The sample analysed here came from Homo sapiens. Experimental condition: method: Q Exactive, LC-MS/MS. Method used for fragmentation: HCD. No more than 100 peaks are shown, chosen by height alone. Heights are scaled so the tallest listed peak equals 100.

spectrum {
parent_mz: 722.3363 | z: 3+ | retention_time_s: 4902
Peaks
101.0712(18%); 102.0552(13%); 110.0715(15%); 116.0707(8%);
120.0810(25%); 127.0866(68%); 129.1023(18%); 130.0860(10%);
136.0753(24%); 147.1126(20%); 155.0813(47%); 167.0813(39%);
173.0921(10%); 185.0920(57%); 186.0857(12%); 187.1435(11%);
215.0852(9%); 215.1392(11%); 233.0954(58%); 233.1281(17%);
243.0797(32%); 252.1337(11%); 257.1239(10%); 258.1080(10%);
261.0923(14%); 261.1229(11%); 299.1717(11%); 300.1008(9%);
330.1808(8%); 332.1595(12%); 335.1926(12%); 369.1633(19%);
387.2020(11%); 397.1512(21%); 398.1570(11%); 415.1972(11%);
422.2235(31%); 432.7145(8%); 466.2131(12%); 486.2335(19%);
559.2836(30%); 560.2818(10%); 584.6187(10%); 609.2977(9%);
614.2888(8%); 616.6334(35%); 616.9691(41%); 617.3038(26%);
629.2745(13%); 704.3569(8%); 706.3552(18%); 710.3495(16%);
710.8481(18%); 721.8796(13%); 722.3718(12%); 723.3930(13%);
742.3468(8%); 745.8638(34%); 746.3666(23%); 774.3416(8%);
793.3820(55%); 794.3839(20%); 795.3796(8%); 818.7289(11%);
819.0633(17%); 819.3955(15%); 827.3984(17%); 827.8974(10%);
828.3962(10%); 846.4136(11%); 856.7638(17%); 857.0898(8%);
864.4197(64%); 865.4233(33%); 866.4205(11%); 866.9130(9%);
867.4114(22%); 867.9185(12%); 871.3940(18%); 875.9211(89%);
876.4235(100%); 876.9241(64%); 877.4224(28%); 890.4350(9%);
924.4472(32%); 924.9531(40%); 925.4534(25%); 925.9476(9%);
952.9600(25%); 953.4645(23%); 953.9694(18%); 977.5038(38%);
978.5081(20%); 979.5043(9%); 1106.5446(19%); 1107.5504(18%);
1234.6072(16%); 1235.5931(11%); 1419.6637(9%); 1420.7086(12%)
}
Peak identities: 147.1126 [y1 +K], 335.1926 [y3 +TS], 422.2235 [y4 +S], 559.2836 [y5 +H], 706.3552 [y6 +F], 793.3820 [y7 +S], 864.4197 [y8 +A], 432.7145 [y8^2], 977.5038 [y9 +L], 1106.5446 [y10 +E], 1234.6072 [y11 +Q], 710.3495 [y13^2 +GQ], 745.8638 [y14^2 +A], 827.3984 [y15^2 +Y], 875.9211 [y16^2 +P], 924.4472 [y17^2 +P], 616.6334 [y17^3], 952.9600 [y18^2 +G], 261.0923 [b2 +EM], 129.1023 [y1-H2O], 130.0860 [y1-NH3], 846.4136 [y8-H2O], 609.2977 [y11-NH3^2], 867.4114 [y16-NH3^2], 243.0797 [b2-H2O], 300.1008 [b3-H2O], 397.1512 [b4-H2O], 102.0552 [a1], 233.0954 [a2], 127.0866 [internal GP-CO], 155.0813 [internal GP], 186.0857 [internal GQ], 233.1281 [internal PY-CO], 252.1337 [internal GPP], 257.1239 [internal QQ], 258.1080 [internal QE], 261.1229 [internal PY], 332.1595 [internal PYA], 415.1972 [internal GPPY], 486.2335 [internal PPYAG], 614.2888 [internal PPYAGQ], 101.0712 [imm. Q], 110.0715 [imm. H], 120.0810 [imm. F], 136.0753 [imm. Y], 398.1570 [b4-H2O 13C], 560.2818 [y5 13C], 616.9691 [y17^3 13C], 617.3038 [y17^3 13C2], 710.8481 [y13^2 13C], 746.3666 [y14^2 13C], 794.3839 [y7 13C], 827.8974 [y15^2 13C], 828.3962 [y15^2 13C2], 865.4233 [y8 13C], 866.4205 [y8 13C2], 867.9185 [y16-NH3^2 13C], 876.4235 [y16^2 13C], 876.9241 [y16^2 13C2], 877.4224 [y16^2 13C3], 924.9531 [y17^2 13C], 925.4534 [y17^2 13C2], 925.9476 [y17^2 13C3], 953.4645 [y18^2 13C], 953.9694 [y18^2 13C2], 978.5081 [y9 13C], 979.5043 [y9 13C2], 1107.5504 [y10 13C]
Matches: {"EMGPPYAGQQELASFHSTSK": "near certain"}
Stretches of unproven order: E1-M2, G8-Q9, T18-S19